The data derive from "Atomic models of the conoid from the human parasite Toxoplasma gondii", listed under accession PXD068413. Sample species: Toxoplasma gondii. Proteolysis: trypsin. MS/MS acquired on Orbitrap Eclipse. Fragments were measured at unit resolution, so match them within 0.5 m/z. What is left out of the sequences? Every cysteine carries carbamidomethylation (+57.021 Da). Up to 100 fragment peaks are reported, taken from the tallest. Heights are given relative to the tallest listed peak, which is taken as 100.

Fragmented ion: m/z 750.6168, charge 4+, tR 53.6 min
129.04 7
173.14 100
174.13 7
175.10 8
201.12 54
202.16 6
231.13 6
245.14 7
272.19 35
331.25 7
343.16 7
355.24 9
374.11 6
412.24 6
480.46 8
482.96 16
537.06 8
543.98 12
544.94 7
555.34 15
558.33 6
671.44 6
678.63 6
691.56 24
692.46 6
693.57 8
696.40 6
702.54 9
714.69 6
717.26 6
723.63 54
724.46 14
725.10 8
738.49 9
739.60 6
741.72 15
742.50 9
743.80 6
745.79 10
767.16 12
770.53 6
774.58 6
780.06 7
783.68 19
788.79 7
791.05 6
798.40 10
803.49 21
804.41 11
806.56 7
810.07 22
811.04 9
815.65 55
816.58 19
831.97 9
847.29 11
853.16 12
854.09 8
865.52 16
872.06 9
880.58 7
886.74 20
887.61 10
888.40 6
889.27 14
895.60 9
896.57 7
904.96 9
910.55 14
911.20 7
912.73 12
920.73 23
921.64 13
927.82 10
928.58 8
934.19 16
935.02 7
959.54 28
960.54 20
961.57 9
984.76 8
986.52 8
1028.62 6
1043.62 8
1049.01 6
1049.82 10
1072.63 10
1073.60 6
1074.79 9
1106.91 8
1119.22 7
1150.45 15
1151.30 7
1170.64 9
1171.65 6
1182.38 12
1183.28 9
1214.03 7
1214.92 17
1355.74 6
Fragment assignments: 175.10 is y1+ +R, 331.25 is y3+ +GV, 555.34 is y5+ +SH, 803.49 is y7+ +TM(ox), 959.54 is y9+ +GV, 480.46 is y9++, 1072.63 is y10+ +L, 723.63 is y13++ +PM(ox)E, 815.65 is y15++ +PS, 543.98 is y15+++, 872.06 is y16++ +I, 920.73 is y17++ +P, 984.76 is y18++ +K, 1150.45 is y21++ +SDE, 810.07 is y23+++ +GA, 886.74 is y25+++ +TE, 201.12 is b2+ +SL, 272.19 is b3+ +A, 343.16 is b4+ +A, 1049.82 is b21++, 173.14 is a2+, 767.16 is y14++ or y21+++, 804.41 is y7+ iso1, 960.54 is y9+ iso1, 1073.60 is y10+ iso1
Possible sequences:
* SLAATEGASDEKPIPSPM(ox)ELGVTM(ox)SHGVR [almost certain, 99%]
PTMs: oxidation on M18 and oxidation on M24 | Mass error: +0.2 ppm | Bonds covered: 17 of 28 | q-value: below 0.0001 | Protein's organism: Toxoplasma gondii | Precursor neutral mass: 2998.438 Da